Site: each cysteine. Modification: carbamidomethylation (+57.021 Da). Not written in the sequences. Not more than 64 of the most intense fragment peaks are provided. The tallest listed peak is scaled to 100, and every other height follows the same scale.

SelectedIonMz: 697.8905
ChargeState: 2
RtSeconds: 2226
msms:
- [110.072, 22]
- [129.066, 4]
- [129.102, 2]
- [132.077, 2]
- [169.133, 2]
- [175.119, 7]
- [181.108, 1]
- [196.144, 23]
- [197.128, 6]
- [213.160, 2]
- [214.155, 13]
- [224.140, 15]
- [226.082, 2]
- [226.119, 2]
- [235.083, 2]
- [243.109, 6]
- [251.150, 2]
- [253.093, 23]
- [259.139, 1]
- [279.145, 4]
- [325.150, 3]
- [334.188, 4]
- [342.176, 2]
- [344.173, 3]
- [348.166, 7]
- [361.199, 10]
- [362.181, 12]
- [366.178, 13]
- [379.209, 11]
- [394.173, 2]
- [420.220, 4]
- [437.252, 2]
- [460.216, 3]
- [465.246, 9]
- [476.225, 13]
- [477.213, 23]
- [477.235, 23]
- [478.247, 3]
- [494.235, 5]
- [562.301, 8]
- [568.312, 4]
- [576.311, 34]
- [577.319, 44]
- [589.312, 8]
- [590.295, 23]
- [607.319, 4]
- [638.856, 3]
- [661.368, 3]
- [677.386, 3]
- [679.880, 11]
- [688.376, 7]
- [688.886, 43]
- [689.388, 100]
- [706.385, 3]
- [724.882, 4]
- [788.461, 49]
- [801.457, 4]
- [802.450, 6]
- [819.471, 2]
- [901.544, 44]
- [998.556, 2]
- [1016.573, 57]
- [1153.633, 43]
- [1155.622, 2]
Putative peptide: QIHDIVLVGGSTR
Estimated probability: 0.50
Alternative assignments: QIHDLVLVGGSTR, 0.50
Observed mass: 1393.766 Da
Marked peaks for the leading candidate:
- y1, 175.119
- y4, 420.220
- y6, 576.311
- y7, 689.388
- y8, 788.461
- y9, 901.544
- y10, 1016.573
- y11, 1153.633
- y11 2+, 577.319
- b3, 379.209
- b4, 494.235
- b5, 607.319
- b6, 706.385
- b7, 819.471
- y2-NH3, 259.139
- y5-NH3, 460.216
- y10-H2O, 998.556
- y11-H2O 2+, 568.312
- b2-H2O, 224.140
- b3-H2O, 361.199
- b3-NH3, 362.181
- b4-H2O, 476.225
- b4-NH3, 477.213
- b5-H2O, 589.312
- b5-NH3, 590.295
- b6-H2O, 688.376
- b7-H2O, 801.457
- b7-NH3, 802.450
- a2, 214.155
- p-H2O 2+, 688.886
- int IV, 213.160
- int IH, 251.150
- int HD, 253.093
- int IHD, 366.178
- int HDIV, 465.246
- Imm-H, 110.072

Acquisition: The material is from Homo sapiens. Fragmented by HCD.